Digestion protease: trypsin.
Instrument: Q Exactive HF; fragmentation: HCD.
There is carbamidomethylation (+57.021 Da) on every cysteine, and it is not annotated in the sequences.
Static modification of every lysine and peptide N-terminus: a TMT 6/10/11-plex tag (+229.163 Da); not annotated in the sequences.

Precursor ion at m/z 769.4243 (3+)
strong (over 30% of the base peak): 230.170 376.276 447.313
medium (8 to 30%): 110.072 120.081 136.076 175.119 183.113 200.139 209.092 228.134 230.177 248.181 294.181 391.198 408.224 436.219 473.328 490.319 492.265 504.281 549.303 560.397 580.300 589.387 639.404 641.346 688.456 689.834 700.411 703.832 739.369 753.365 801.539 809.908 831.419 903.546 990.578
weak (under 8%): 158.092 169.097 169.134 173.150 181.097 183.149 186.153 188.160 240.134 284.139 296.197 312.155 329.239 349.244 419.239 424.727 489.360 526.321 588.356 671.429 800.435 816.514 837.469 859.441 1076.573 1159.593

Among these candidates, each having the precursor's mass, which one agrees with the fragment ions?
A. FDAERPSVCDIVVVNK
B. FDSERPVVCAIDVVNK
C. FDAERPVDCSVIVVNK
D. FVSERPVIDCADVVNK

C - FDAERPVDCSVIVVNK. Totals of matched b and y ions: 9 for A, 7 for B, 13 for C and 6 for D.

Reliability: very high, 99%
Annotated peaks: 120.081 (immonium F), 230.170 (intact tag), 312.155 (internal PVD), 349.244 (a1), 376.276 (y1), 424.727 (b5^2), 490.319 (y2), 492.265 (b2), 580.300 (b8^2), 589.387 (y3), 671.429 (y4-NH3), 688.456 (y4), 703.832 (b10^2), 753.365 (b11^2), 801.539 (y5), 809.908 (b12^2), 831.419 (b5-NH3), 859.441 (b13^2), 1159.593 (b8)